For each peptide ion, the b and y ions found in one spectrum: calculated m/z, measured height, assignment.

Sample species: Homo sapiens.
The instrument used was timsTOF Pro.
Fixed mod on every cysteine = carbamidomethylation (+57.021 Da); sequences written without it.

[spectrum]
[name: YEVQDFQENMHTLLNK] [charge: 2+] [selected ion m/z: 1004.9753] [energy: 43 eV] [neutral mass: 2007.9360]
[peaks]
- ion 261.1557: 267 <y_2>
- ion 293.1132: 384 <b_2>
- ion 374.2398: 616 <y_3>
- ion 392.1816: 604 <b_3>
- ion 487.3239: 582 <y_4>
- ion 520.2402: 1000 <b_4>
- ion 588.3715: 523 <y_5>
- ion 635.2672: 674 <b_5>
- ion 725.4304: 279 <y_6>
- ion 910.3941: 302 <b_7>
- ion 1099.5564: 384 <y_9>
- ion 1227.6150: 128 <y_10>
- ion 1284.5201: 128 <b_10>
- ion 1522.6267: 116 <b_12>

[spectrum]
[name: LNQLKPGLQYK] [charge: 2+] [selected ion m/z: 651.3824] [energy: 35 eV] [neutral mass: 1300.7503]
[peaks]
- ion 228.1343: 63 <b_2>
- ion 310.1761: 150 <y_2>
- ion 356.1928: 455 <b_3>
- ion 438.2347: 105 <y_3>
- ion 469.2769: 158 <b_4>
- ion 551.3188: 43 <y_4>
- ion 597.3719: 39 <b_5>
- ion 608.3402: 69 <y_5>
- ion 694.4246: 23 <b_6>
- ion 705.3930: 1000 <y_6>
- ion 751.4461: 12 <b_7>
- ion 833.4880: 269 <y_7>
- ion 864.5302: 39 <b_8>
- ion 946.5720: 109 <y_8>
- ion 992.5887: 57 <b_9>
- ion 1074.6306: 57 <y_9>
- ion 1155.6521: 21 <b_10>
- ion 1188.6736: 12 <y_10>

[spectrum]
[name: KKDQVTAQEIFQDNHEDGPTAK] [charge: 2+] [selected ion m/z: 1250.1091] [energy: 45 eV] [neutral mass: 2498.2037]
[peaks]
- ion 473.2718: 1000 <y_5>
- ion 588.2988: 791 <y_6>
- ion 599.3511: 355 <b_5>
- ion 771.4359: 516 <b_7>
- ion 899.4945: 452 <b_8>
- ion 968.4432: 807 <y_9>
- ion 1141.6212: 355 <b_10>

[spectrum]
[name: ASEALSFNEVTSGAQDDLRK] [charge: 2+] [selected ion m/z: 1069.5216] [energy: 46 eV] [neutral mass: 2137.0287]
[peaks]
- ion 359.1561: 600 <b_4>
- ion 416.2980: 1000 <y_3>
- ion 559.2722: 157 <b_6>
- ion 820.3835: 943 <b_8>
- ion 989.5010: 386 <y_9>
- ion 1090.5487: 143 <y_10>

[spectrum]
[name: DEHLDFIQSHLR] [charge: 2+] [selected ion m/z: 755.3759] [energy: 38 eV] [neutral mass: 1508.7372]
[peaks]
- ion 382.1357: 115 <b_3>
- ion 425.2619: 391 <y_3>
- ion 495.2198: 701 <b_4>
- ion 512.2939: 460 <y_4>
- ion 610.2467: 126 <b_5>
- ion 640.3525: 115 <y_5>
- ion 753.4366: 1000 <y_6>
- ion 757.3151: 540 <b_6>
- ion 870.3992: 126 <b_7>
- ion 900.5050: 701 <y_7>
- ion 1015.5320: 425 <y_8>
- ion 1128.6160: 126 <y_9>